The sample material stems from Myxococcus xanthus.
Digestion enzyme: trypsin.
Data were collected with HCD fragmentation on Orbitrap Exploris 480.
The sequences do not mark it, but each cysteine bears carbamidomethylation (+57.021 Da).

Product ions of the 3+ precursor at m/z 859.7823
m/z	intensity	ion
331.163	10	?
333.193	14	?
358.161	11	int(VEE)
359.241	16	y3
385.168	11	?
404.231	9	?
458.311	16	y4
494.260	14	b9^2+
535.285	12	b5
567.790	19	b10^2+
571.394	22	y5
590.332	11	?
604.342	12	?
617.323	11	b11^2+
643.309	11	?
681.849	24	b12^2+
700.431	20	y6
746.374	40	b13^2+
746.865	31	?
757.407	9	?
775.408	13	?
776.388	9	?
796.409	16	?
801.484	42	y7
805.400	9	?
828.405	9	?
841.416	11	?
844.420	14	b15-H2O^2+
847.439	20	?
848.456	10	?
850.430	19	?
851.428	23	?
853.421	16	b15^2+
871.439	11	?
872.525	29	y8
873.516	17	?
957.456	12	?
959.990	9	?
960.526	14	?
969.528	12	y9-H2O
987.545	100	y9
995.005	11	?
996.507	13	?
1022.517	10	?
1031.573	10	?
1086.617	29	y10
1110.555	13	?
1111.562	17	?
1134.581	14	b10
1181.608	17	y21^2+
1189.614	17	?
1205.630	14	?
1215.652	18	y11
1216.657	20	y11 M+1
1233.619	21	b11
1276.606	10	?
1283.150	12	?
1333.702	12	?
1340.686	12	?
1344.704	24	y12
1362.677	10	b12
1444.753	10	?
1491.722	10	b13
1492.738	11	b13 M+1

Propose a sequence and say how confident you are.
SKFTAPHFAFVEEVDATELVALR
P(correct): 99%